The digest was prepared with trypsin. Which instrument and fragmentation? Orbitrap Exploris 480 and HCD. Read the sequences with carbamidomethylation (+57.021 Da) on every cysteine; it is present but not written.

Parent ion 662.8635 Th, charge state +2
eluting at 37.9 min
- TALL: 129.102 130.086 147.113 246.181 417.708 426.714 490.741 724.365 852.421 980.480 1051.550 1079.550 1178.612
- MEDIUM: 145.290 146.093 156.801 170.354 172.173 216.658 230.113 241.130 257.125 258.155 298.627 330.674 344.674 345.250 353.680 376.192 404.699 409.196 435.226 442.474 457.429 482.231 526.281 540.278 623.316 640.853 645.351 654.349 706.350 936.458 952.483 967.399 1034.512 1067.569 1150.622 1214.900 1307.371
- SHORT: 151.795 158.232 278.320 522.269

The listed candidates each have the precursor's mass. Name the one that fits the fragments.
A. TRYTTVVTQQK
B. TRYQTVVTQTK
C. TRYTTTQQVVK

Option C, TRYTTTQQVVK. Matched b and y ions per candidate: 6 for A, 4 for B and 15 for C.

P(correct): 99%
Peak assignments: 129.102 y1-H2O, 130.086 y1-NH3, 147.113 y1, 230.113 int(TQ), 241.130 b2-NH3, 246.181 y2, 257.125 int(QQ), 258.155 b2, 345.250 y3, 353.680 b6-H2O++, 417.708 b7-H2O++, 426.714 b7++, 482.231 b8-NH3++, 490.741 b8++, 522.269 b4, 540.278 b9++, 623.316 b5, 654.349 p-NH3++, 706.350 b6-H2O, 724.365 b6, 852.421 b7, 952.483 a8, 980.480 b8, 1051.550 a9, 1067.569 y9, 1079.550 b9, 1150.622 a10, 1178.612 b10